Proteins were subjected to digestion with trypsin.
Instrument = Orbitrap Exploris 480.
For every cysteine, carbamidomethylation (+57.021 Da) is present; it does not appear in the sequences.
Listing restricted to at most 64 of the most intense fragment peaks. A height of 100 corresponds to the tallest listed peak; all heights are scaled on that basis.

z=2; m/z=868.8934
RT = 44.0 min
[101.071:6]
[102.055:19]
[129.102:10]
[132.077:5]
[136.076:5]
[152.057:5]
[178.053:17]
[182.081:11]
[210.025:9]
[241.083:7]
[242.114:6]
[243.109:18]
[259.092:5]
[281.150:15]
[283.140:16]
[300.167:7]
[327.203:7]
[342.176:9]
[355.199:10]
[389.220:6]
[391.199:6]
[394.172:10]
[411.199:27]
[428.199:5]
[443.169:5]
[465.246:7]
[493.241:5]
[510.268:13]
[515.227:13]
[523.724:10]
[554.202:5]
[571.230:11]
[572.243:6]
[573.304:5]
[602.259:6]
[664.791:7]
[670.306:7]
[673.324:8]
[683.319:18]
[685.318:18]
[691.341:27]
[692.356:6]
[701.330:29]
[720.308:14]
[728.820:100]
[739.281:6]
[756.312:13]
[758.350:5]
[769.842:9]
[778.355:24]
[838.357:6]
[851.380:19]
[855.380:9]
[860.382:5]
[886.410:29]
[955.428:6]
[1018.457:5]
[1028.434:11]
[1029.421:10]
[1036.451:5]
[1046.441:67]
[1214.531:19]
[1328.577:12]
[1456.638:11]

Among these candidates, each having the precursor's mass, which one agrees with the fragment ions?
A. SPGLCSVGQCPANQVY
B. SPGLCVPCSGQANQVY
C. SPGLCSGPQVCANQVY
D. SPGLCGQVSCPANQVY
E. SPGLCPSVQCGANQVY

A. Counting the matched b and y ions gives 16 for A, 8 for B, 9 for C, 13 for D and 8 for E.

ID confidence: 98%
Annotation:
m/z 1046.441: b10
m/z 701.330: b7
m/z 886.410: b9
m/z 691.341: y6
m/z 411.199: int. PANQ
m/z 1214.531: b12
m/z 851.380: y7
m/z 683.319: b7-H2O
m/z 283.140: int. PAN
m/z 281.150: y2
m/z 510.268: int. PANQV
m/z 515.227: b5
m/z 1328.577: b13
m/z 182.081: y1
m/z 1456.638: b14
m/z 1028.434: b10-H2O
m/z 1029.421: b10-NH3
m/z 355.199: b4
m/z 342.176: int. NQV
m/z 327.203: a4
m/z 602.259: b6
m/z 242.114: b3
m/z 101.071: imm(Q)
m/z 391.199: y3-H2O
m/z 136.076: imm(Y)
m/z 443.169: int. GQCP
m/z 758.350: b8
m/z 1036.451: y9
m/z 428.199: int. PGLC
m/z 860.382: precursor-NH3²⁺